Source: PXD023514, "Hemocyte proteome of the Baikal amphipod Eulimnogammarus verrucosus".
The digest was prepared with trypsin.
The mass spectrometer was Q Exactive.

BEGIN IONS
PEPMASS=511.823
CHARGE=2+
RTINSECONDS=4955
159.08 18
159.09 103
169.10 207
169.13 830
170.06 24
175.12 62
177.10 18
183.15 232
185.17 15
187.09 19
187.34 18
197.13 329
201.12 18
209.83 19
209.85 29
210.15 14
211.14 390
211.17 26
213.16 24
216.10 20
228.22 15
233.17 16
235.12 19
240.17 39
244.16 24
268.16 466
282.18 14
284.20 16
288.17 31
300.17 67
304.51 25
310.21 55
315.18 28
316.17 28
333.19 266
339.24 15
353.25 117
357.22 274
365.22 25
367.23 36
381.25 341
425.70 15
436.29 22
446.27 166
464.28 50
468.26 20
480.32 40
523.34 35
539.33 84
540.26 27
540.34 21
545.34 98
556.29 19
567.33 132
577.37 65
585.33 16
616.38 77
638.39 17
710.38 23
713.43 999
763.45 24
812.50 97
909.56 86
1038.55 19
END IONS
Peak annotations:
imm. W	159.09
int. PA	169.10
int. PV-CO	169.13
a_2	183.15
int. VL-CO	185.17
int. PV	197.13
b_2	211.14
int. VL	213.16
int. VPA	268.16
int. AVL	284.20
int. LW	300.17
b_3	310.21
y_2-H2O	315.18
y_2-NH3	316.17
y_2	333.19
y_6++	357.22
int. PVPA	365.22
int. VPAV	367.23
int. PAVL	381.25
y_3	446.27
int. PVPAV	464.28
y_4	545.34
int. PAVLW	567.33
b_6	577.37
y_5	616.38
y_6	713.43
y_7	812.50
y_8	909.56
Top hit: IPVPAVLWK (confident)
Modifications: none
Molecular formula: C52H83N11O10
Matched intensity: 85%
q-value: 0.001
Precursor neutral mass: 1021.631 Da
Order not shown by the fragments: W8-K9